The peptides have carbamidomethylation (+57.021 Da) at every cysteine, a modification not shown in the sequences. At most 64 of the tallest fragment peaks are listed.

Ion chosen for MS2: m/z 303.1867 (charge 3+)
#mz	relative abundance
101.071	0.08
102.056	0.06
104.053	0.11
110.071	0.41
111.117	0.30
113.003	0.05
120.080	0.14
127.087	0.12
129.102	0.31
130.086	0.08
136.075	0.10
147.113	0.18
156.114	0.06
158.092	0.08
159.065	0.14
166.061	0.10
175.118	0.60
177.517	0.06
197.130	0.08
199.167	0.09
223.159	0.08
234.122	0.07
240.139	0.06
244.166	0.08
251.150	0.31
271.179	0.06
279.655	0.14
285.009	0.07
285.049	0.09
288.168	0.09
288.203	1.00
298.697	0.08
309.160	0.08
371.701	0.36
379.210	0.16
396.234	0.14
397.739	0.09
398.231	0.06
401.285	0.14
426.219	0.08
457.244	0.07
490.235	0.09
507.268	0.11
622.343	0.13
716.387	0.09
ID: IHQQIIR [confident]
Modified residues: none
Molecular formula: C40H70N14O10
Calculated monoisotopic mass: 906.5399 Da
Mass error: -1.8 ppm
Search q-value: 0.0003
Order taken from the database: none
Fragment ions:
m/z 101.071: immonium Q
m/z 110.071: immonium H
m/z 158.092: y1-NH3
m/z 175.118: y1
m/z 223.159: a2
m/z 251.150: b2
m/z 271.179: y2-NH3
m/z 288.203: y2
m/z 379.210: b3
m/z 397.739: y6 2+
m/z 401.285: y3
m/z 490.235: b4-NH3
m/z 507.268: b4

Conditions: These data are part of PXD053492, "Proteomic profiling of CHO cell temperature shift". Source organism: Cricetulus griseus. Proteins were digested with trypsin. Fragmentation was carried out by HCD, with Orbitrap Eclipse as the instrument.